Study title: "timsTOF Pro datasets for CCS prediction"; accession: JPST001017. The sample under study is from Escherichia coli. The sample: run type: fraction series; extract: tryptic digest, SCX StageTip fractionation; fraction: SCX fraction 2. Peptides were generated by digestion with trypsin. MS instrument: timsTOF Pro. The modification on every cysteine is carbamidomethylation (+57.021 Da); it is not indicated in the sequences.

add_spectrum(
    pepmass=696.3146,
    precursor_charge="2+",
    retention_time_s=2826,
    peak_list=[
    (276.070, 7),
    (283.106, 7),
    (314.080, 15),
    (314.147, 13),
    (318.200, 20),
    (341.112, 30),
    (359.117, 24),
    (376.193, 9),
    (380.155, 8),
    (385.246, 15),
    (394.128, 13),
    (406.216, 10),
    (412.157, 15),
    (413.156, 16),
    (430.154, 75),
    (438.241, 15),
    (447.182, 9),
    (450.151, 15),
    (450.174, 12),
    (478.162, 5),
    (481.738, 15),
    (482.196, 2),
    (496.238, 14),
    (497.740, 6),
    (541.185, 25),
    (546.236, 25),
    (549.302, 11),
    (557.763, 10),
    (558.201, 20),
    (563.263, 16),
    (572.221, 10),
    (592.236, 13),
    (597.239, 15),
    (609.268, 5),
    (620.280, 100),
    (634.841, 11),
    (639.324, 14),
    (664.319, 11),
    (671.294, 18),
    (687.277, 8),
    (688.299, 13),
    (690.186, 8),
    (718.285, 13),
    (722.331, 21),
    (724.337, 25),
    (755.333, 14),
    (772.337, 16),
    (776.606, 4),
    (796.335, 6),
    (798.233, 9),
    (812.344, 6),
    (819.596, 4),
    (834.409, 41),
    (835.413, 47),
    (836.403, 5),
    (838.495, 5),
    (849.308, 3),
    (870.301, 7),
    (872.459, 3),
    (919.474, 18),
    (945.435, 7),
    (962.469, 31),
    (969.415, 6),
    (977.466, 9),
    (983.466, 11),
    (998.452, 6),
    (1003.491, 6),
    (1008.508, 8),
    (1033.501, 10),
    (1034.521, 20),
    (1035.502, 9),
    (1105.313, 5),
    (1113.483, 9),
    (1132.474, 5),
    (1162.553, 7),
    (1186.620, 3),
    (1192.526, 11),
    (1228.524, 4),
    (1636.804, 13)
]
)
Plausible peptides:
  [+42.0106]-SDNAQLTGLCDR	99%
Matched intensity: 40%
Backbone bonds with an ion: 7 of 11
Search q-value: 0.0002
Organism: Escherichia coli
Precursor neutral mass: 1390.615 Da
Residues whose order the peaks leave open: S1-N3, C10-R12
Peak identities:
341.112 b3-H2O
359.117 b3
430.154 b4
450.174 y3
481.738 y8++
541.185 b5-NH3
546.236 y4-NH3
563.263 y4
620.280 y5
671.294 b6
772.337 b7
812.344 b8-NH3
834.409 y7
945.435 y8-NH3
962.469 y8
1033.501 y9